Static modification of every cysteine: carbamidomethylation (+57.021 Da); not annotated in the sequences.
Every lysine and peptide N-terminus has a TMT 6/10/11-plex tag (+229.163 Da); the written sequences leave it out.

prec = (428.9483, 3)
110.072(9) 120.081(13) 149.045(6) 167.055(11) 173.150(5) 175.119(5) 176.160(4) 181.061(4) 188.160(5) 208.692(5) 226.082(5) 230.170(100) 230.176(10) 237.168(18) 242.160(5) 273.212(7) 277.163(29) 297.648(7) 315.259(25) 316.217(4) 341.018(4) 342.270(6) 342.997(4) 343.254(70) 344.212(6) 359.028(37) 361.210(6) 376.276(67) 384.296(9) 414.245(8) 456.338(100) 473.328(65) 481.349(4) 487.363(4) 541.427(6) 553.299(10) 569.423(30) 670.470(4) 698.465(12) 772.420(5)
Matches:
#1 LLLENPK, 0.75
#2 ILIENPK, 0.20
The I/L forms fit the peaks equally well.
Interpreted peaks (first sequence): cleaved tag (230.170), y2^2 (237.168), a1 (315.259), b1 (343.254), y1 (376.276), b2 (456.338), y2 (473.328), a3 (541.427), b3 (569.423), a4 (670.470), b4 (698.465)

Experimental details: The sample was obtained from Homo sapiens. Conditions of this sample: run type: fraction series; material: cells; fraction: 6. Protease used: trypsin. Measured on Q Exactive HF (HCD).